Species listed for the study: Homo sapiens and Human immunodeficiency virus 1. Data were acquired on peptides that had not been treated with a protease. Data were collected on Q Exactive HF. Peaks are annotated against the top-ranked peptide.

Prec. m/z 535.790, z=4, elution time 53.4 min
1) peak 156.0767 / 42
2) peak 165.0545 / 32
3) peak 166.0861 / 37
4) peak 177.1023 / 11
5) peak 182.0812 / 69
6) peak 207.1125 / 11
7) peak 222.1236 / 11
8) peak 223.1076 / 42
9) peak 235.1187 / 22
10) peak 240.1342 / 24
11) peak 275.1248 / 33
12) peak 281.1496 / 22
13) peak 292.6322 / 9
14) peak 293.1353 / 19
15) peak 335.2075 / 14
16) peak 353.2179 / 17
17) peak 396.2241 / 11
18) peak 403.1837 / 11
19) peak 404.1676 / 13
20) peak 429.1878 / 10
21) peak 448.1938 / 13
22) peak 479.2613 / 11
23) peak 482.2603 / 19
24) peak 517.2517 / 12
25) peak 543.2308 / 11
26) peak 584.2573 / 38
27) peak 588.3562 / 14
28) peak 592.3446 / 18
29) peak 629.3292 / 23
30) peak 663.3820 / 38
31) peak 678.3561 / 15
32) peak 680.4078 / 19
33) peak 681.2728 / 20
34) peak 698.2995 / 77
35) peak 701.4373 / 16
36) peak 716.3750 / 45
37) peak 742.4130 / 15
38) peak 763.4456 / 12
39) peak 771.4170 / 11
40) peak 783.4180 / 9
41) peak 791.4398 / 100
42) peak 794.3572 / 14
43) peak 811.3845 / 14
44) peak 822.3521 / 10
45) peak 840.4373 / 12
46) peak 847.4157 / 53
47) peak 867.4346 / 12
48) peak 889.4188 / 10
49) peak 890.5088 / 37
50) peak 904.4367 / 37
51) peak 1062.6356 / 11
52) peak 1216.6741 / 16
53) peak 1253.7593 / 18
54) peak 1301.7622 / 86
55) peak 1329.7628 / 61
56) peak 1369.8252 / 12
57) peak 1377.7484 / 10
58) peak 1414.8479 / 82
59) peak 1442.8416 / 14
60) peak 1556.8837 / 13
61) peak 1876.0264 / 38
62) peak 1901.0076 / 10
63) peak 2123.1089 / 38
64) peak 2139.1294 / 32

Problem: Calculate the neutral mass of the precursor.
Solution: (m/z − 1.00728) × 4 = 2139.131 Da.

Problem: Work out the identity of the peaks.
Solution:
ion	m/z
y(1) +H	156.0767
y(2) +H	293.1353
y(4) +YQ	584.2573
y(4)++	292.6322
y(5) +N	698.2995
y(6) +L	811.3845
y(15)	1901.0076
b(2) +[-17.0265]-QK	240.1342
b(3) +L	353.2179
b(4) +E	482.2603
b(5) +F	629.3292
b(6) +L	742.4130
b(10)	1216.6741
b(11) +L	1329.7628
b(12) +L	1442.8416
b(13) +N	1556.8837
y(2)-H2O	275.1248
y(3)-H2O	403.1837
y(3)-NH3	404.1676
y(5)-NH3	681.2728
y(6)-NH3	794.3572
b(2)-H2O	222.1236
b(2)-NH3	223.1076
b(3)-H2O	335.2075
a(11)	1301.7622
a(12)	1414.8479
internal YQH	429.1878
internal NYQH	543.2308

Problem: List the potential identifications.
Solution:
  [-17.0265]-QKLEFLKKSMLLNYQHH - confident

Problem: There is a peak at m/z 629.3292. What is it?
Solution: m/z 629.3292 is b(5): the first 5 residues (QKLEF), charge 1+.

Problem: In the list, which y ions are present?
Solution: y1, y2, y4, y5, y6 and y15.

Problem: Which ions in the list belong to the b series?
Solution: b2, b3, b4, b5, b6, b10, b11, b12 and b13.